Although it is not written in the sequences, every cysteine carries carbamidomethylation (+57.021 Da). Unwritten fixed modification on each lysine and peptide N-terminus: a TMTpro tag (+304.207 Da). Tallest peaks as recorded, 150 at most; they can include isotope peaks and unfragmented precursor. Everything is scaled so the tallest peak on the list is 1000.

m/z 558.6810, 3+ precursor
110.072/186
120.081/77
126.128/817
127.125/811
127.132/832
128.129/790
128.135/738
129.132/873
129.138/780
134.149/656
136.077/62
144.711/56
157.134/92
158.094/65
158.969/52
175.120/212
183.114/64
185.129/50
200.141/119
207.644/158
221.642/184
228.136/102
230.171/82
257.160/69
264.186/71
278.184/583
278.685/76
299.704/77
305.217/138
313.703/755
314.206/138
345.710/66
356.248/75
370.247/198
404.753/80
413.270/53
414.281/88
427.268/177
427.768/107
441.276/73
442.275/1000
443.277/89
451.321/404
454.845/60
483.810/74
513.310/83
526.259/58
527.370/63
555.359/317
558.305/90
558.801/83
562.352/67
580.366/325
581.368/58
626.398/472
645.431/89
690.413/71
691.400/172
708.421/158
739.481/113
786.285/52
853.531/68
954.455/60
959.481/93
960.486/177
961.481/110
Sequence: HLALNLQEK
Probability correct: 0.99
Modified residues: only the fixed ones
Formula: C63[13C]14H130N16[15N]4O20
Calculated mass: 1673.0121 Da
Precursor error: +5.4 ppm
Bond coverage: 8 of 8
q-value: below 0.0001
Species: Mus musculus
Precursor neutral mass: 1673.021 Da
What each peak is:
ion	m/z
b(1)	442.275
reporter	129.132
reporter	127.132
reporter	126.128
reporter	127.125
reporter	128.129
reporter	129.138
b(3)++	313.703
reporter	128.135
reporter	134.149
b(2)++	278.184
b(3)	626.398
y(1)	451.321
y(2)	580.366
b(2)	555.359
b(4)++	370.247
H immonium	110.072
b(1)++	221.642
b(5)++	427.268
y(3)-NH3	691.400
y(3)	708.421
cleaved tag	305.217
b(3)++ iso1	314.206
LN-CO internal	200.141
b(4)	739.481
b(5)++ iso1	427.768
LN internal	228.136
LA-CO internal	157.134
b(1) iso1	443.277
a(1)	414.281
b(2)++ iso1	278.685
b(6)++	483.810
y(3)-H2O	690.413
b(5)	853.531
y(2)-H2O	562.352
y(3)-H2O++	345.710
a(2)	527.370
y(2) iso1	581.368
LA internal	185.129

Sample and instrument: Organism of origin: Mus musculus. The digesting enzyme was trypsin. The measurements were made on Orbitrap Fusion Lumos.